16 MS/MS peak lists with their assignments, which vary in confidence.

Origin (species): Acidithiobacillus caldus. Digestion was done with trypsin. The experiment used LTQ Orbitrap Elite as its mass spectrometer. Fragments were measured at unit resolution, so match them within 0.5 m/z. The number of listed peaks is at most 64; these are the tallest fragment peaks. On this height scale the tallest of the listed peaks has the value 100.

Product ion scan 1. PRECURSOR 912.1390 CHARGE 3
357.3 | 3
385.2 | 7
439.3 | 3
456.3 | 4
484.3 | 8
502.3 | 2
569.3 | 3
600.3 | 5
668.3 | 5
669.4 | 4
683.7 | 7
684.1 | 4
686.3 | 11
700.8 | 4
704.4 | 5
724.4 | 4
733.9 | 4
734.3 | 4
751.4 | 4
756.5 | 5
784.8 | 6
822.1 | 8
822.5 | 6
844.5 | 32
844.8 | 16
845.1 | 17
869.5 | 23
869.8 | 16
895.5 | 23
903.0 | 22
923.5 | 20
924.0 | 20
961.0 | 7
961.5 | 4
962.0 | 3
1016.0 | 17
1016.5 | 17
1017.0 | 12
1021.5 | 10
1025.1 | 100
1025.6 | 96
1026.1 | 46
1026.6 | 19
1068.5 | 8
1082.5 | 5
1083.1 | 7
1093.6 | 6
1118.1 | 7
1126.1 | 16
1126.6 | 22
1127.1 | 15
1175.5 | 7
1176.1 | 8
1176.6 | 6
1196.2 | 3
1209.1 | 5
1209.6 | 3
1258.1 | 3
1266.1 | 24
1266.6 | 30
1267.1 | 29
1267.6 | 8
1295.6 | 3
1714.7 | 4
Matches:
* AAELVSDGPGRVQQSFAHGARPALDGK (prob. 0.90)
Explained intensity: 36%
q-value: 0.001
Matched peaks:
  357.3 a4
  385.2 b4
  456.3 a5
  484.3 b5
  600.3 y6
  668.3 b7-H2O
  686.3 b7
  756.5 y7
  822.1 b16 2+ or y24 3+
  844.5 b25 3+
  869.5 a10
  1016.0 y20-H2O 2+
  1021.5 y10
  1025.1 y20 2+
  1068.5 b21 2+
  1082.5 y21 2+
  1126.1 y22 2+
  1175.5 y23 2+
  1266.6 b25 2+

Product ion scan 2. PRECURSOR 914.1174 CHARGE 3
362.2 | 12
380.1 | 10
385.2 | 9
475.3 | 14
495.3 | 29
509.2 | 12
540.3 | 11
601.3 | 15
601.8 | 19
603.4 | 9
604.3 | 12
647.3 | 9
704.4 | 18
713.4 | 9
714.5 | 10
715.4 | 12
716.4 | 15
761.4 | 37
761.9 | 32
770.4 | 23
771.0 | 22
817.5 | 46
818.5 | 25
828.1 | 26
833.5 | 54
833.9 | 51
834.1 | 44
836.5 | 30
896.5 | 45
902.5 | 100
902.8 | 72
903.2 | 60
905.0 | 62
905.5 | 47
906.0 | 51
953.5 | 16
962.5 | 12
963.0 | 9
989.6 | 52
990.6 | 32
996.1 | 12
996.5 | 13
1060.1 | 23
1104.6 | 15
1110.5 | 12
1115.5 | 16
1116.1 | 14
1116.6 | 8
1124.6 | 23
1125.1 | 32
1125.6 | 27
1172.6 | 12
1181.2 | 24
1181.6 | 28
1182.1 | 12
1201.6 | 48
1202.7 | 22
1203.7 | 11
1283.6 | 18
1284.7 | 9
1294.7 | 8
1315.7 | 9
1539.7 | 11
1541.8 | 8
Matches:
* ELHLEQERYLNNPDGDTINWRK (prob. 0.99)
Explained intensity: 43%
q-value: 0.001
Matched peaks:
  362.2 b3-H2O
  380.1 b3
  475.3 b4-H2O
  601.3 y10 2+
  603.4 y4
  604.3 b5-H2O
  704.4 b11-H2O 2+
  713.4 b11 2+
  715.4 y12 2+
  716.4 y5
  761.4 b12-H2O 2+
  770.4 b12 2+
  817.5 y6
  818.5 y6 iso1
  833.5 y20 3+
  905.0 b15 2+
  953.5 b16-H2O 2+
  962.5 b16 2+
  989.6 y8
  990.6 y8 iso1
  996.1 y16 2+
  1060.1 y17 2+
  1104.6 y9
  1124.6 y18 2+
  1181.2 y19 2+
  1201.6 y10
  1202.7 y10 iso1
  1294.7 b10-NH3
  1315.7 y11
  1539.7 b12

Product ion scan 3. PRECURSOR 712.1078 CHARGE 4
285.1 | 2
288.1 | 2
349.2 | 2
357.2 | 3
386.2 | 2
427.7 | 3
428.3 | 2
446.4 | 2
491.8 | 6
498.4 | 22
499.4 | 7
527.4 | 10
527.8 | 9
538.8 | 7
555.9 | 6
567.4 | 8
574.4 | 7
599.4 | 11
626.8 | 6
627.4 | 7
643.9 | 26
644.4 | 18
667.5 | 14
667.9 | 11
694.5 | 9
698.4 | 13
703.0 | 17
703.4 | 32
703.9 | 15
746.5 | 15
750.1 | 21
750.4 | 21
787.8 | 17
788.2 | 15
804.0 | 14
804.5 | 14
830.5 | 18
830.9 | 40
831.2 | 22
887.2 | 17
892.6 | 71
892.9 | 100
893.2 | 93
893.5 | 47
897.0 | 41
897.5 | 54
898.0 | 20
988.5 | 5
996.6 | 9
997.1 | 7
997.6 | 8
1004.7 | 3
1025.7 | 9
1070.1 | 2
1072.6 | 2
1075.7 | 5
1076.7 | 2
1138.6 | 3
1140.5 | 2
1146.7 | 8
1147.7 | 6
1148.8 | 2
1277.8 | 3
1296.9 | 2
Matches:
* GLGEEIVRQAGEDSASLGHFTYLNGPK (prob. 0.99)
Explained intensity: 35%
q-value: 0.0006
Matched peaks:
  357.2 b4
  427.7 b8 2+
  491.8 b9 2+
  527.4 b10 2+
  538.8 y9 2+
  555.9 b11 2+
  567.4 y10 2+
  599.4 b6
  667.5 y12 2+
  698.4 b7
  703.0 y13 2+
  746.5 y14 2+
  750.1 y21 3+
  787.8 y22 3+
  804.0 y15 2+
  830.9 y23 3+
  892.9 y25 3+
  897.0 y17 2+
  996.6 y19 2+

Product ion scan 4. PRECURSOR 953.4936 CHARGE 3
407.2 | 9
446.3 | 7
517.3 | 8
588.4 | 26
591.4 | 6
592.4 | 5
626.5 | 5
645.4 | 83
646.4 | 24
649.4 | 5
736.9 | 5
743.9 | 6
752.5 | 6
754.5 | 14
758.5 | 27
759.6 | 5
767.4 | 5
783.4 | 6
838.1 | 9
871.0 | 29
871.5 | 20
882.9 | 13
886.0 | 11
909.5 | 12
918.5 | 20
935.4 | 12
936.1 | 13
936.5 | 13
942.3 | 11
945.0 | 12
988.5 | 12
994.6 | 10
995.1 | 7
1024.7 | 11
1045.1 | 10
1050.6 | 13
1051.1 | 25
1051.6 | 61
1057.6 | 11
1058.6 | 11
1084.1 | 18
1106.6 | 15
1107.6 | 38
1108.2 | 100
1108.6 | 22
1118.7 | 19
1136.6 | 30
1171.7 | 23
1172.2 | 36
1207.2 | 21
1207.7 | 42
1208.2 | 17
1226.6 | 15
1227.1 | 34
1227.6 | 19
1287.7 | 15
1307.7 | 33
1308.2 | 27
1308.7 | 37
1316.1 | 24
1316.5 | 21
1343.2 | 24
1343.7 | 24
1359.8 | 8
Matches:
* AIQGERQGLAYSDEIAVDALLGAAEAAR (prob. 0.90)
Explained intensity: 30%
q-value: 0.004
Matched peaks:
  446.3 y4
  517.3 y5
  588.4 y6
  645.4 y7
  646.4 y7 iso1
  758.5 y8
  759.6 y8 iso1
  783.4 b7
  871.5 y9
  936.5 b9-NH3
  994.6 b19 2+
  1024.7 b10
  1051.1 b20 2+
  1057.6 y11
  1107.6 b21 2+
  1171.7 b23 2+ or y23-H2O 2+
  1207.2 b24 2+
  1227.6 y13

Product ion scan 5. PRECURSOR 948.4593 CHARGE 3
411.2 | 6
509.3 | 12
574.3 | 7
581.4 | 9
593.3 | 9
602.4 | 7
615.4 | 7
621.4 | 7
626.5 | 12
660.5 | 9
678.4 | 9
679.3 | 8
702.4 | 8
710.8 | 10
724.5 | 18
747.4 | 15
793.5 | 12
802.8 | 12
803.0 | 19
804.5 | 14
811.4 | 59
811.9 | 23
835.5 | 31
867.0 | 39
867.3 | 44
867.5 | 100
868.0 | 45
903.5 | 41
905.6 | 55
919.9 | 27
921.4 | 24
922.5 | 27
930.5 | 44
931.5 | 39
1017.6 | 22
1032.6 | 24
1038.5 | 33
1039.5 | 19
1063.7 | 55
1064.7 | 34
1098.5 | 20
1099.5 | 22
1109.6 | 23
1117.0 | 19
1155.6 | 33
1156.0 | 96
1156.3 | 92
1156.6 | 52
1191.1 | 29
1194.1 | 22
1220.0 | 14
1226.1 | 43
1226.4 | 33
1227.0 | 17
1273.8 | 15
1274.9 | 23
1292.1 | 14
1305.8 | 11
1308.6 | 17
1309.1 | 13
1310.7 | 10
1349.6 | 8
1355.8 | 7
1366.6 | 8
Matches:
* SGTLPTHQIVGMGAAAELAVQSMESDSR (prob. 0.90)
Explained intensity: 21%
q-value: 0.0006
Matched peaks:
  593.3 y5
  702.4 b15-H2O 2+
  724.5 y6
  804.5 b8-H2O
  867.0 y25 3+
  868.0 b18 2+
  903.5 b19 2+
  905.6 y18 2+
  921.4 y8-H2O
  1038.5 y9
  1039.5 y9 iso1
  1109.6 y10
  1117.0 b23-H2O 2+

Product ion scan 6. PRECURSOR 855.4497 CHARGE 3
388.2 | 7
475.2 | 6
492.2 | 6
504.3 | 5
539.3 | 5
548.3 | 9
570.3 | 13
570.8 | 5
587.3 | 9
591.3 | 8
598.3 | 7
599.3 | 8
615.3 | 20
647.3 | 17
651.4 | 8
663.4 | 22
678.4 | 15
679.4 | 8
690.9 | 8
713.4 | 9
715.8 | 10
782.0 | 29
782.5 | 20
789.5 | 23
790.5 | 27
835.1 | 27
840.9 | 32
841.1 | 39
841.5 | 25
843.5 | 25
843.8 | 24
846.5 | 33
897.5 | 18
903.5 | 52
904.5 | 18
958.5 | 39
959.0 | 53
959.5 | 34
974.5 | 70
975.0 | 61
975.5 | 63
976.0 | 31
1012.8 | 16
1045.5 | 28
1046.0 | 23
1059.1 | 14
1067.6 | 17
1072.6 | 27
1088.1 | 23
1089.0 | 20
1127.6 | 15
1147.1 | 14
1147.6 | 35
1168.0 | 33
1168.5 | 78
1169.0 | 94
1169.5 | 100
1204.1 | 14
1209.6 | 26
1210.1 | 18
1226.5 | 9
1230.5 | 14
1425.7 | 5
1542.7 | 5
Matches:
* TPIYGHVEPGLFNHVILEVMNGK (prob. 0.90)
Explained intensity: 19%
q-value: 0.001
Matched peaks:
  475.2 b4
  504.3 a5
  548.3 y5
  570.3 y10 2+
  647.3 b12-H2O 2+
  651.4 b6-H2O
  678.4 y18 3+
  713.4 b13 2+
  782.0 b14 2+
  789.5 y21 3+
  790.5 y7
  897.5 b8
  903.5 y8
  904.5 y8 iso1
  1045.5 y19 2+
  1209.6 b22 2+
  1425.7 b13

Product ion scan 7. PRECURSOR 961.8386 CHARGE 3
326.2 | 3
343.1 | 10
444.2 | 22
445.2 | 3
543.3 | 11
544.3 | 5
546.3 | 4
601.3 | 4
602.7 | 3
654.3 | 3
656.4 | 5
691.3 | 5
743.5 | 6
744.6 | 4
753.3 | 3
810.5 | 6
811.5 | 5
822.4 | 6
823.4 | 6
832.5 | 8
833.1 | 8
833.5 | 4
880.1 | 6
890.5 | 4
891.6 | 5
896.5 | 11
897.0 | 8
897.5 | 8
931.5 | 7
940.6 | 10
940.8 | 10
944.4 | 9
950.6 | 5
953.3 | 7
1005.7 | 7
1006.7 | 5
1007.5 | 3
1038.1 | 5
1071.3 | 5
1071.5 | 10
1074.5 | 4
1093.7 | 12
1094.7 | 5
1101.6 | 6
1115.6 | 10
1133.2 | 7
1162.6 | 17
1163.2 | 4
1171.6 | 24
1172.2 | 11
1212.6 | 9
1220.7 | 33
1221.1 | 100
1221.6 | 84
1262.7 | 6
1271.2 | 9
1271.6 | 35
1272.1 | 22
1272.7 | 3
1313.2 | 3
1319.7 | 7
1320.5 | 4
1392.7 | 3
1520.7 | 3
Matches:
* RFVPAPAAPVSPSASEVGASDFSIVTPAR (prob. 0.99)
Explained intensity: 25%
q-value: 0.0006
Matched peaks:
  326.2 y3-NH3
  343.1 y3
  444.2 y4
  445.2 y4 iso1
  543.3 y5
  544.3 y5 iso1
  656.4 y6
  743.5 y7
  810.5 b8
  832.5 b17 2+
  1005.7 y9
  1093.7 b11
  1094.7 b11 iso1
  1220.7 b25 2+ or y12
  1271.6 b26 2+

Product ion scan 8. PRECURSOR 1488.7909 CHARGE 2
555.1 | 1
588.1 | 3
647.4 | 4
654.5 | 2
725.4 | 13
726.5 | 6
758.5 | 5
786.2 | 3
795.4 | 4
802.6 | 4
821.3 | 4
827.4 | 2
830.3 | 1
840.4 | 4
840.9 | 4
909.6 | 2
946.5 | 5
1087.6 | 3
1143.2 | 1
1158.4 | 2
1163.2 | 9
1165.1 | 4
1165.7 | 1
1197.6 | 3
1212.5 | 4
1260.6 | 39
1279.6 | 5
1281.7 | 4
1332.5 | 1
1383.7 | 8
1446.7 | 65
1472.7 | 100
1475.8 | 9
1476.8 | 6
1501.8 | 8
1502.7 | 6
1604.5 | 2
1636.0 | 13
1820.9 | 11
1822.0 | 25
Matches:
* IVPVEDMPYLADGTPVDIVLNPLGVPSR (prob. 0.60)
Matched peaks:
  725.4 y7
  726.5 y7 iso1
  821.3 y8-H2O
  1279.6 y12
  1383.7 b13-NH3
  1475.8 y14
  1476.8 y14 iso1
  1501.8 b14
  1502.7 b14 iso1

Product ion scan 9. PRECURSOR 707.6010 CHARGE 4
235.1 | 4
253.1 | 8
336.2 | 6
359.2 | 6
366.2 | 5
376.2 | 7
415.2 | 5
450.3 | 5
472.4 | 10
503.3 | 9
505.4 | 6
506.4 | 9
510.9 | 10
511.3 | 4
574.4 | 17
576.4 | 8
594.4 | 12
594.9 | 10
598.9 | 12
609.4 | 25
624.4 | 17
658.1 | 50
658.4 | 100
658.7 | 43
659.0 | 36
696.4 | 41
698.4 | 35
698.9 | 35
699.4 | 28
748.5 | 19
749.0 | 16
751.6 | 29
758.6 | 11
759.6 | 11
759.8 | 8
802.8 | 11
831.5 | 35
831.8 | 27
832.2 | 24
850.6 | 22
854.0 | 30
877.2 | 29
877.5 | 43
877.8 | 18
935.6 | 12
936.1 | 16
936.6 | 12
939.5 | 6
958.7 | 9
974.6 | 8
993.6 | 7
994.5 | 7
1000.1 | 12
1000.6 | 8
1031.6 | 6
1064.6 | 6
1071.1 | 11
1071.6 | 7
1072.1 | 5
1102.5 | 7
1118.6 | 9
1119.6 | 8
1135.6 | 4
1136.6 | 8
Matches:
* VVHSEMVARIEDEPNYEAALAHLPH (prob. 0.99)
Explained intensity: 21%
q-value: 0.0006
Matched peaks:
  235.1 y2-H2O
  253.1 y2
  336.2 b3
  366.2 y3
  415.2 y8 2+
  503.3 y4
  505.4 b9 2+
  574.4 y5
  748.5 b13 2+
  758.6 y7
  831.5 y22 3+
  877.5 y23 3+
  935.6 b16 2+
  958.7 y9
  1000.1 b17 2+
  1071.1 b19 2+
  1118.6 b20-H2O 2+

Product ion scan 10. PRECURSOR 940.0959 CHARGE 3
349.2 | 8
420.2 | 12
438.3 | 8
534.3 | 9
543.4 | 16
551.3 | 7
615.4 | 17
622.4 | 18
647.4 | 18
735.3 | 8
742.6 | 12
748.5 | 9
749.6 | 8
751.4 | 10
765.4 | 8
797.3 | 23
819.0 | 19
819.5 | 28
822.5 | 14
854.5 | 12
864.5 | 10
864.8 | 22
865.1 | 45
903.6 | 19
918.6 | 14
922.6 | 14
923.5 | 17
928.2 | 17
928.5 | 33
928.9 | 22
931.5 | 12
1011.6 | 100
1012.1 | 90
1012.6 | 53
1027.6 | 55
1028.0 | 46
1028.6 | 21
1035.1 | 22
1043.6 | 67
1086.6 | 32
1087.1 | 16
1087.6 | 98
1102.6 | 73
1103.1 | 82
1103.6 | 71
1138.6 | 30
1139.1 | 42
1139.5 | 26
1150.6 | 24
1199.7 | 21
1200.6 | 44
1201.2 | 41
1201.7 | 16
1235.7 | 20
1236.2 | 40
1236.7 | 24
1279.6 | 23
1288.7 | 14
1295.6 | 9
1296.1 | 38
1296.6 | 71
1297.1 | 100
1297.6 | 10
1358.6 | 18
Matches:
* DLANEPGNVC(cam)TPTWLAEQAEAMASSR (prob. 0.90)
Explained intensity: 9%
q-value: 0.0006
Matched peaks:
  349.2 y3
  420.2 y4
  534.3 y5-NH3
  543.4 b5
  551.3 y5
  622.4 y6
  751.4 y7
  822.5 y8
  1138.6 y21 2+
  1150.6 y11
  1235.7 b23 2+
  1295.6 y24 2+

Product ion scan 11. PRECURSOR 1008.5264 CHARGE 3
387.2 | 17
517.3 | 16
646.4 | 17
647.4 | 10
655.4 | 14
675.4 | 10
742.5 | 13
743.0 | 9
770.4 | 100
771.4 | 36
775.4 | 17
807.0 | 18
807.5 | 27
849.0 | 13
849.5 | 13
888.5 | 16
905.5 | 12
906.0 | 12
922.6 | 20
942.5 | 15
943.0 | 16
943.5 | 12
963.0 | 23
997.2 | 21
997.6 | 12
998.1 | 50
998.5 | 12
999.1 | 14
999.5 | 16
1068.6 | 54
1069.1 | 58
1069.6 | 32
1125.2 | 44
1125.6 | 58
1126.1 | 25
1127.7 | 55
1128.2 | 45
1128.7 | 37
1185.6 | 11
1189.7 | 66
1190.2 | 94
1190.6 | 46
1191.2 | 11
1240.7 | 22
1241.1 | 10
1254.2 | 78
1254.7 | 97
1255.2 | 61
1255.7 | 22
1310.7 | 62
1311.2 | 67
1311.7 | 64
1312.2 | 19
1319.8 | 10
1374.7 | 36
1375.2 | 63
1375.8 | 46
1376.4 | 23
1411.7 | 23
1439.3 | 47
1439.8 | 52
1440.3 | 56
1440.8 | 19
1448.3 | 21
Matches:
* GRAQLEDLQEAAEERINVLLEEIQEK (prob. 0.99)
Explained intensity: 37%
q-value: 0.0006
Matched peaks:
  387.2 y3-NH3
  517.3 y4
  646.4 y5
  655.4 b6
  742.5 y12 2+ or a7
  770.4 b7
  771.4 b7 iso1
  775.4 y6
  807.0 y13 2+
  849.0 b15 2+
  888.5 y7
  905.5 b16 2+
  942.5 y16 2+
  1068.6 b19 2+
  1125.2 b20 2+
  1127.7 y19 2+
  1189.7 b21 2+
  1240.7 y21-H2O 2+
  1254.2 b22 2+
  1310.7 b23 2+
  1374.7 b24 2+
  1411.7 b13
  1439.3 b25 2+

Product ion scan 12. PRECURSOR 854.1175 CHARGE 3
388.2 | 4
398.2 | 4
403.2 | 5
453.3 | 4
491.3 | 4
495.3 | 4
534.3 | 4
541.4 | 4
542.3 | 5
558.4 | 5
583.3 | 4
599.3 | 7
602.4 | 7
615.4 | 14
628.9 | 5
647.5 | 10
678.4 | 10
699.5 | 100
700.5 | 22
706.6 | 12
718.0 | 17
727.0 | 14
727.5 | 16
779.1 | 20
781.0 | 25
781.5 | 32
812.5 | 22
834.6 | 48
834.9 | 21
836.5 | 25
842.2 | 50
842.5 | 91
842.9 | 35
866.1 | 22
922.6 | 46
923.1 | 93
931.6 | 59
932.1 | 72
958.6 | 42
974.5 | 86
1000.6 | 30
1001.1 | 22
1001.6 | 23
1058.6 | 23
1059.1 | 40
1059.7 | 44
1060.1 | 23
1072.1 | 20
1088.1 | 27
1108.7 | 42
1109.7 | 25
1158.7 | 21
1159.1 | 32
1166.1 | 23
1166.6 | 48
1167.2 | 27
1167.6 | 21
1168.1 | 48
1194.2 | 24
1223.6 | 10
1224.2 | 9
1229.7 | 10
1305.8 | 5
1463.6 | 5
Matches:
* AAWVDLIHMAPVQGASTIPEQVAR (prob. 0.90)
Explained intensity: 25%
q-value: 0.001
Matched peaks:
  602.4 y5
  628.9 y12 2+
  678.4 y13 2+
  699.5 y6
  700.5 y6 iso1
  718.0 y14-H2O 2+
  727.0 y14 2+
  781.0 b15 2+
  812.5 y7
  866.1 b17-H2O 2+
  922.6 b18-H2O 2+
  931.6 b18 2+
  1000.6 y9
  1108.7 b10 or b21 2+

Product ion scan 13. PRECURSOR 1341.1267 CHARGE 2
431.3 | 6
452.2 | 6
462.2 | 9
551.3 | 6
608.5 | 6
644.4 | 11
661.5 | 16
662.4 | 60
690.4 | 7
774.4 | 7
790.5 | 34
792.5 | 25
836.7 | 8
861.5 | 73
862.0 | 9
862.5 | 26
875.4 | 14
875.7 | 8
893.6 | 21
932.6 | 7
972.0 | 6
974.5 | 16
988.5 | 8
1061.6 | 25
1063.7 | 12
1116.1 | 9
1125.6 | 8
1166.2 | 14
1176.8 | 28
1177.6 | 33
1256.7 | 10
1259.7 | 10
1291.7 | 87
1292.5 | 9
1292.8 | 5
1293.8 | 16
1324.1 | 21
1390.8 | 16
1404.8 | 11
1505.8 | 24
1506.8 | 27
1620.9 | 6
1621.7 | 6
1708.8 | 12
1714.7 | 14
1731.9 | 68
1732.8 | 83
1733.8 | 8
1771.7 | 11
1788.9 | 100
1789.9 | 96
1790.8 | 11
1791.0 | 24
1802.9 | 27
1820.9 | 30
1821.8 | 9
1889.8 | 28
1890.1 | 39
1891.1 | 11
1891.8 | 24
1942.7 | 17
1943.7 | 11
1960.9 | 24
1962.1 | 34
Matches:
* GIYVC(cam)GAATGPETIDDSIAQGQSAGSR (prob. 0.99)
Explained intensity: 73%
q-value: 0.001
Matched peaks:
  644.4 y7-H2O
  662.4 y7
  774.4 b8-H2O
  790.5 y8
  792.5 b8
  861.5 y9
  875.4 b9-H2O
  893.6 b9
  932.6 b10-H2O
  972.0 y20-H2O 2+
  974.5 y10
  1061.6 y11
  1116.1 y23-H2O 2+
  1176.8 y12 or b12
  1259.7 b13-H2O
  1291.7 y13
  1292.5 y13 iso1
  1390.8 b14
  1404.8 y14
  1505.8 y15 or b15
  1620.9 b16
  1621.7 b16 iso1
  1731.9 y17
  1732.8 y17 iso1
  1788.9 y18
  1789.9 y18 iso1
  1802.9 b18-H2O
  1820.9 b18
  1821.8 b18 iso1
  1890.1 y19
  1891.1 y19 iso1
  1891.8 b19
  1960.9 y20
  1962.1 y20 iso1

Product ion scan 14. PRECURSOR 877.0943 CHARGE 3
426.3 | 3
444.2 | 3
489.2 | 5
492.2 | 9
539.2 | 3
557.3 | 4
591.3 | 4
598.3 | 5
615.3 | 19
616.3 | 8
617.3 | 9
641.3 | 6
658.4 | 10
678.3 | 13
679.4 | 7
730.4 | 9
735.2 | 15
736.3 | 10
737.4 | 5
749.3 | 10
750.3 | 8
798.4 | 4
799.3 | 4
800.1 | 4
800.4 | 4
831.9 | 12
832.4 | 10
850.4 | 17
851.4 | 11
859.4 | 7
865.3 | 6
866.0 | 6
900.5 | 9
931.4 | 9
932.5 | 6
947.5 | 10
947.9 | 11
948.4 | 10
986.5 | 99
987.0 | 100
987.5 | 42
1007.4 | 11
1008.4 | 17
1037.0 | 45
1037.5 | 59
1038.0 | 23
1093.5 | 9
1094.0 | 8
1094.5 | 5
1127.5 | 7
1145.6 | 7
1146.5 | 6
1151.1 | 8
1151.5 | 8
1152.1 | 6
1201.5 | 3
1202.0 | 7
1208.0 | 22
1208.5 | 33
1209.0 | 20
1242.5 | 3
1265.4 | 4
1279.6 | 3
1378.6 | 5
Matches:
* TLNDLTPIVGGTMNTIHSMTNDQR (prob. 0.90)
Explained intensity: 35%
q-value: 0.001
Matched peaks:
  444.2 b4
  539.2 b5-H2O
  557.3 b5
  615.3 y5-H2O
  616.3 y5-H2O iso1
  641.3 b6-NH3
  658.4 b6
  831.9 y15 2+
  850.4 b8-H2O
  987.0 y18 2+
  1007.4 b10-NH3
  1037.5 y19 2+
  1093.5 y20 2+
  1151.1 y21 2+
  1208.5 y22 2+

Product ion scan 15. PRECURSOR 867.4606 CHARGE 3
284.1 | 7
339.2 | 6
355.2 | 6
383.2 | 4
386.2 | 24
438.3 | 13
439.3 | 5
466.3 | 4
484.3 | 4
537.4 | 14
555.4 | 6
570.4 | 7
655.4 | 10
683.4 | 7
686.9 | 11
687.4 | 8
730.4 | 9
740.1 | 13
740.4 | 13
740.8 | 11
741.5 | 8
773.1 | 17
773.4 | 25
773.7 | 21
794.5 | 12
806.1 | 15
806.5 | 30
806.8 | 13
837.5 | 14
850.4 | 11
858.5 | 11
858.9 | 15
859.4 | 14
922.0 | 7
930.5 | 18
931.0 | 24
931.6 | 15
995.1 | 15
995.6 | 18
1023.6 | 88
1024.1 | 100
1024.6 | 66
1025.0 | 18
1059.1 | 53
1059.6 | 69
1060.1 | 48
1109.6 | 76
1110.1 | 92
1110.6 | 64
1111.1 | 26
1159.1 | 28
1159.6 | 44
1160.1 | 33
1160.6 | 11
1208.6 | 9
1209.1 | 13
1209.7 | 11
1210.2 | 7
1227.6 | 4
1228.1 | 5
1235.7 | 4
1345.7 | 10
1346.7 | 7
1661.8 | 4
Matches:
* ALVVTAGEEGSTIHTQGEHIAIPAAK (prob. 0.99)
Explained intensity: 34%
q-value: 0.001
Matched peaks:
  284.1 b3
  355.2 a4
  383.2 b4
  386.2 y4
  466.3 b5-H2O
  484.3 b5
  537.4 b6-H2O
  555.4 b6
  570.4 y6
  686.9 y13 2+
  740.1 y22 3+
  773.4 y23 3+
  806.5 y24 3+
  837.5 y16 2+
  930.5 y18 2+
  995.1 y19 2+
  1023.6 y20 2+
  1059.1 y21 2+
  1109.6 y22 2+
  1159.1 y23 2+
  1208.6 y24 2+
  1227.6 b25 2+
  1235.7 y12

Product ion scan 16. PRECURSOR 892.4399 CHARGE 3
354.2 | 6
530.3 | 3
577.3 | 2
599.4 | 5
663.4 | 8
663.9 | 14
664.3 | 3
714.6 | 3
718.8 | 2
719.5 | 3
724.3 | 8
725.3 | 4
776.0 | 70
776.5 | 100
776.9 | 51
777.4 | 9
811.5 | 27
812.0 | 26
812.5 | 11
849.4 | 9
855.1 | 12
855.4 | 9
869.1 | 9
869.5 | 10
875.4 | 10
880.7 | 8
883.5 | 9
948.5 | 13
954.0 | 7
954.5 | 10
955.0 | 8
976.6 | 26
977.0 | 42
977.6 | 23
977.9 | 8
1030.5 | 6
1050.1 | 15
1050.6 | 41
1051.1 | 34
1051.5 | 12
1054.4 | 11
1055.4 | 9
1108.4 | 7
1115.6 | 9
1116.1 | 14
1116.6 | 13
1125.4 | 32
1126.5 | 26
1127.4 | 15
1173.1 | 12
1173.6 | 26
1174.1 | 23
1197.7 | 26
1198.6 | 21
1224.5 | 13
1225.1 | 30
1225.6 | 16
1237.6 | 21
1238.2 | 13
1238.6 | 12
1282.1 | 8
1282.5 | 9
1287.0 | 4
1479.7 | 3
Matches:
* AMGADMFGC(cam)LAPQKPGEAEAIAAAGLK (prob. 0.90)
Explained intensity: 31%
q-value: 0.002
Matched peaks:
  530.3 y6
  577.3 b6
  599.4 y13 2+
  663.4 y14 2+
  714.6 y8
  724.3 b7
  725.3 b7 iso1
  776.0 y16 2+
  811.5 y17 2+
  869.1 y26 3+
  976.6 y20 2+
  1050.1 y21 2+
  1054.4 b10
  1055.4 b10 iso1
  1115.6 y22 2+
  1125.4 b11
  1126.5 b11 iso1
  1173.1 y23 2+
  1197.7 y13
  1198.6 y13 iso1